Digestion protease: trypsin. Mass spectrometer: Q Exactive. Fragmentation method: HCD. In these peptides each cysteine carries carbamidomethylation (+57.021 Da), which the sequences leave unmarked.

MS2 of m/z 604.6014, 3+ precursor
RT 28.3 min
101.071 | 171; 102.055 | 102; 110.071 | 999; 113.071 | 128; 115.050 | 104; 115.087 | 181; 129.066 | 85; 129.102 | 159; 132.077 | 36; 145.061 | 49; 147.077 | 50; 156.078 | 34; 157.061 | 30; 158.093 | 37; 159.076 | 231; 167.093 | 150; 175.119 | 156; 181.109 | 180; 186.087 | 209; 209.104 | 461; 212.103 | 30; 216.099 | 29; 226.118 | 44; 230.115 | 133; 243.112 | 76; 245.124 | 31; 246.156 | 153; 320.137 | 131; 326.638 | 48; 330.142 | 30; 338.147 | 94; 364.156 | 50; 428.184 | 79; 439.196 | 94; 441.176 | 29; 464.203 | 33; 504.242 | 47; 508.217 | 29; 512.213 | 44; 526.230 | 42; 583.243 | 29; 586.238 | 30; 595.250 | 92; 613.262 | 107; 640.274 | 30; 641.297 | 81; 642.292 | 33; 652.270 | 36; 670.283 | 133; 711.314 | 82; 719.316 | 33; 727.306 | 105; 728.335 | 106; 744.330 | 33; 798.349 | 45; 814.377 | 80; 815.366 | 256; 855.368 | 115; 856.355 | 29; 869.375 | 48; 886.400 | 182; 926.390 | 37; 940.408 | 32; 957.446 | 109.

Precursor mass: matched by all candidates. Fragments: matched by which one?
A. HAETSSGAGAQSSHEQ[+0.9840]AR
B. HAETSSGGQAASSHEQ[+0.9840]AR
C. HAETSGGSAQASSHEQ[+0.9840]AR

HAETSSGGQAASSHEQ[+0.9840]AR, listed as B. b and y ions that find a matching peak: 15 for A, 20 for B and 18 for C.

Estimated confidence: 0.98
Fragment matches: 101.07 imm(Q); 102.06 imm(E); 110.07 imm(H); 115.05 int. GG; 145.06 int. SG; 158.09 y1-NH3; 159.08 int. AS; 175.12 y1; 181.11 a2; 186.09 int. GQ; 209.10 b2; 212.10 int. AAS-H2O; 230.12 int. AAS; 243.11 int. GGQ; 246.16 y2; 320.14 b3-H2O; 326.64 b7-H2O++; 330.14 int. SGGQ; 338.15 b3; 364.16 b8++; 428.18 b9++; 439.20 b4; 441.18 int. SSHE; 504.24 y4; 508.22 b5-H2O; 526.23 b5; 595.25 b6-H2O; 613.26 b6; 641.30 y5; 652.27 b7-H2O; 670.28 b7; 711.31 y6-NH3; 719.32 b15++; 727.31 b8; 728.34 y6; 798.35 y7-NH3; 815.37 y7; 855.37 b9; 869.38 y8-NH3; 886.40 y8; 926.39 b10; 940.41 y9-NH3; 957.45 y9